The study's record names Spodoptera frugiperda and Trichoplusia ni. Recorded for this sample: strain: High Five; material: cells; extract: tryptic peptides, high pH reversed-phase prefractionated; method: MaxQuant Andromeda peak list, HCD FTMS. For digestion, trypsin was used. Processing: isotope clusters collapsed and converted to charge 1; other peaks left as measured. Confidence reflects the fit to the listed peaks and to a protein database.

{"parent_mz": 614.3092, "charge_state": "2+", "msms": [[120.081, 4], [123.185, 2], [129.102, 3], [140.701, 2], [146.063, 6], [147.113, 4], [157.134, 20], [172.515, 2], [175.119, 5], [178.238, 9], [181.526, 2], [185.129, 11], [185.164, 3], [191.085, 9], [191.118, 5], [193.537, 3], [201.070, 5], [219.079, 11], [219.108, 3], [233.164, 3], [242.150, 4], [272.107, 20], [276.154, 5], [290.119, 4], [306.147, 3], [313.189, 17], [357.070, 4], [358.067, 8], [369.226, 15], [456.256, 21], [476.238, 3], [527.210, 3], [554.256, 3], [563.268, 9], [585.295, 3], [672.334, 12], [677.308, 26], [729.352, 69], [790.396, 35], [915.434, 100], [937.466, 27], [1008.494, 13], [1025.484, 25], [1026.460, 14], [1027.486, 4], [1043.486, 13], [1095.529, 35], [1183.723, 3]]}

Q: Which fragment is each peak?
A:
| m/z | ion |
|---|---|
| 157.134 | a2 |
| 175.119 | y1 |
| 185.129 | b2 |
| 242.150 | internal LQ |
| 313.189 | b3 |
| 369.226 | y3 |
| 456.256 | y4 |
| 585.295 | y5 |
| 672.334 | y6 |
| 729.352 | y7 |
| 915.434 | y8 |
| 1025.484 | y9-H2O |
| 1026.460 | y9-NH3 |
| 1043.486 | y9 |

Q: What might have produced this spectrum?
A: ALQWGSESPPR
Assignment confidence: 99%

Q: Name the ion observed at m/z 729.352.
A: The peak at m/z 729.352 is y7: the last 7 residues (GSESPPR), charge 1+.

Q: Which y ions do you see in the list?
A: y1, y3, y4, y5, y6, y7, y8 and y9.